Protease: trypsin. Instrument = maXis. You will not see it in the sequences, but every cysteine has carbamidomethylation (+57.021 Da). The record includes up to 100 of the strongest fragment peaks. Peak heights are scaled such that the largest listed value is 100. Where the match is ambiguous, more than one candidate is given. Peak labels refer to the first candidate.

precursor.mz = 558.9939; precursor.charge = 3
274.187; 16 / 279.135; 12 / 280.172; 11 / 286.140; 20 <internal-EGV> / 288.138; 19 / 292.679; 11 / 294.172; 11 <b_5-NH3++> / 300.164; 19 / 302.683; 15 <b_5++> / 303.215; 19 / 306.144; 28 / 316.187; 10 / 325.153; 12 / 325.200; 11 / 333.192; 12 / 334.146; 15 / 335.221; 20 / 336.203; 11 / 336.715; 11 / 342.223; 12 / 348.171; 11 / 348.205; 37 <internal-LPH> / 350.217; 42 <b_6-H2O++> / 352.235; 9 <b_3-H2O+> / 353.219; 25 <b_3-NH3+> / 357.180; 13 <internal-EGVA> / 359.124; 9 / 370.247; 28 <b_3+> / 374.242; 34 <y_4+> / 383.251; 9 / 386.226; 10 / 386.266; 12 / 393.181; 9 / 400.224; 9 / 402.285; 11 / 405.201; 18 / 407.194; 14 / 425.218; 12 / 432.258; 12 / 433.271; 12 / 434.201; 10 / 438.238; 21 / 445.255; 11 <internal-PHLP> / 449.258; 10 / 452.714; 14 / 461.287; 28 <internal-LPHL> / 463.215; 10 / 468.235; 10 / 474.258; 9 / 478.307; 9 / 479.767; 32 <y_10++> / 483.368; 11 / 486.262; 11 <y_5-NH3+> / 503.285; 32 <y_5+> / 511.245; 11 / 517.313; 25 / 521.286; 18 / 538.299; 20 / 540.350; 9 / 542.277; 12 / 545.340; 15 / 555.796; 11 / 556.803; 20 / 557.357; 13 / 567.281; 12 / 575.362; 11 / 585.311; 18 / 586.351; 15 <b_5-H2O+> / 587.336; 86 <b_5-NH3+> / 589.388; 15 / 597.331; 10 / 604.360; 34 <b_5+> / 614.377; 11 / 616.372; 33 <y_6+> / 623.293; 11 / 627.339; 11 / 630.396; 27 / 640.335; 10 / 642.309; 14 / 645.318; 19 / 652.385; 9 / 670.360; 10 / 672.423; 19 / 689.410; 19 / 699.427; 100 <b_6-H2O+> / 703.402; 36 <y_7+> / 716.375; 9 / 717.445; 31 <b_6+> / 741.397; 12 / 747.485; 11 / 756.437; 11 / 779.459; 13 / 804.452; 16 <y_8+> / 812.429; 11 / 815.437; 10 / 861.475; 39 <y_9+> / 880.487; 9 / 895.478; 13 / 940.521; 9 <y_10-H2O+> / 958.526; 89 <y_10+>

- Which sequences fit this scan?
  QKLPHLPGTSIEGVAK (prob. 0.99)